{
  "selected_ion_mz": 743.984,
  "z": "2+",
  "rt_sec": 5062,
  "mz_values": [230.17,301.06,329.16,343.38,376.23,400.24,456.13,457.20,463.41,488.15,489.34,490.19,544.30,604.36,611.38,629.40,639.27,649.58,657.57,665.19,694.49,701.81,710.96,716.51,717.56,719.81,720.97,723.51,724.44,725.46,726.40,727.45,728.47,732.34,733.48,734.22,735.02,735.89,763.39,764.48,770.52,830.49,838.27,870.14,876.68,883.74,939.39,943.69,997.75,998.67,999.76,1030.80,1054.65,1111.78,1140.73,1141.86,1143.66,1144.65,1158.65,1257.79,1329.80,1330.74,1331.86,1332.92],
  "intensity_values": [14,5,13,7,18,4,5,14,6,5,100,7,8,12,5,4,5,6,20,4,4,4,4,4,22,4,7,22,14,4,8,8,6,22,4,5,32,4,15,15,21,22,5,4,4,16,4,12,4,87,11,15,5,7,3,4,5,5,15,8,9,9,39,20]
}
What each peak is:
329.16 → b1
376.23 → y1
457.20 → b2
489.34 → y2
490.19 → y2 13C
544.30 → b3
604.36 → y3
629.40 → a4
639.27 → b4-H2O
657.57 → b4
717.56 → y4
735.02 → parent-H2O++
770.52 → b5
830.49 → y5
883.74 → b6
943.69 → y6
998.67 → b7
999.76 → b7 13C
1030.80 → y7
1111.78 → b8
1140.73 → y8-H2O
1158.65 → y8
Matches:
1. [TMT6plex]-VQSLILDLK[TMT6plex] [0.99]
Mods: a TMT 6/10/11-plex tag on the N-terminus and a TMT 6/10/11-plex tag on K9 | Calculated mass: 1485.9536 Da | Bond coverage: 8 of 8 | Protein: E3 ubiquitin-protein ligase UBR2 (UBR2, Q8IWV8) | Residues: 474-482 | Observed mass: 1485.953 Da | Order not fixed by the main ion series: none

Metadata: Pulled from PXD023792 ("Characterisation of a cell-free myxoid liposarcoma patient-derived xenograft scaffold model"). This sample is of Homo sapiens origin. Conditions of this sample: material: decellularised tumour scaffold; clinical group: myxoid liposarcoma. The protease used was trypsin. Instrument = Orbitrap Fusion; fragmentation = CID. The fragment scans are low resolution (about ±0.5 m/z).